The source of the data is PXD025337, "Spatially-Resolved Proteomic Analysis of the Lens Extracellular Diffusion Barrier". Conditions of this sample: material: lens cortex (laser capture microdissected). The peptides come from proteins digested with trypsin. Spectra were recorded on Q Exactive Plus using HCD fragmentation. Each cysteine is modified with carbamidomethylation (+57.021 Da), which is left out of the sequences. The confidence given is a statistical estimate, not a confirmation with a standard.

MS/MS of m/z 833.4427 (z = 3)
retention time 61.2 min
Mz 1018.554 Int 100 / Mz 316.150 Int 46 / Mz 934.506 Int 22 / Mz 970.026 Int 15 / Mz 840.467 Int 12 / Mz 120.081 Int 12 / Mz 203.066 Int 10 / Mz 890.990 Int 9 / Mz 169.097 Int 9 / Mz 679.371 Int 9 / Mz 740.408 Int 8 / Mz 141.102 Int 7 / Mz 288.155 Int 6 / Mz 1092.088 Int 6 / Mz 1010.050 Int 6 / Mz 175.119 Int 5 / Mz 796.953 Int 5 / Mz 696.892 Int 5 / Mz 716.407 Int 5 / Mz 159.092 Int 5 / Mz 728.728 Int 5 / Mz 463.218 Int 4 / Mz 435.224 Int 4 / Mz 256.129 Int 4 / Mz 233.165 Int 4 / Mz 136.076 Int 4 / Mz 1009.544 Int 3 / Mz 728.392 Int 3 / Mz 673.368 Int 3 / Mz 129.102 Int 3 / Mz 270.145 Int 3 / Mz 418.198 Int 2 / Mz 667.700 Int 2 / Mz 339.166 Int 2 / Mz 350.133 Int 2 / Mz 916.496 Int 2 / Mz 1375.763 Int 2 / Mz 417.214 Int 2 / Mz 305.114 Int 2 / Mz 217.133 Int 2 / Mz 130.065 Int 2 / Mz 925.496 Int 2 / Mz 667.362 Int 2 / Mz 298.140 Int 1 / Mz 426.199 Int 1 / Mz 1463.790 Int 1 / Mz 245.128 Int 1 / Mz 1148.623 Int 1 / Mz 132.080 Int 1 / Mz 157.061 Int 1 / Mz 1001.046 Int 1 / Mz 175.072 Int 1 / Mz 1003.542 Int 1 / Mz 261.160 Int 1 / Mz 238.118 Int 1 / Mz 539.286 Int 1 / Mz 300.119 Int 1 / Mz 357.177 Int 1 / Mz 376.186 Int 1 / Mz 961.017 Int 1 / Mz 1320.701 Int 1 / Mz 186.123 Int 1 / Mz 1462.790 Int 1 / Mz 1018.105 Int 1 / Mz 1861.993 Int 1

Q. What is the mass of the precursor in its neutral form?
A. 2497.306 Da, from (m/z − 1.00728) × 3.

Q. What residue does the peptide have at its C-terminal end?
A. Arginine (R)

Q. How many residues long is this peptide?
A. Peptide length = 22 residues.

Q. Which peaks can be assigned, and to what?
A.
y1 +R	175.119
y6	716.407
y11++	696.892
y12++ +S	740.408
y13++ +L	796.953
y14++ +S	840.467
y15++ +T	890.990
y16++ +S	934.506
y17++ +A	970.026
y18++ +P	1018.554
y19++ +F	1092.088
y19+++	728.392
y20++ +L	1148.623
b2 +SD	203.066
b3 +L	316.150
b4 +F	463.218
y11-NH3	1375.763
y12-NH3	1462.790
y16-H2O++	925.496
y17-H2O++	961.017
y18-H2O++	1009.544
b3-H2O	298.140
a2	175.072
a3	288.155
a4	435.224
PA-CO internal	141.102
PA internal	169.097
FP-CO internal	217.133
LF-CO internal	233.165
PAS-H2O internal	238.118
FP internal	245.128
PAS internal	256.129
LF internal	261.160
PAST internal	357.177
DLF internal	376.186
immonium F	120.081
immonium Y	136.076
y19+++ M+1	728.728
y18-H2O++ M+1	1010.050
y12-NH3 M+1	1463.790

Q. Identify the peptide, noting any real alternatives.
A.
* SDLFPASTSLSPFYLRPPSFLR 0.99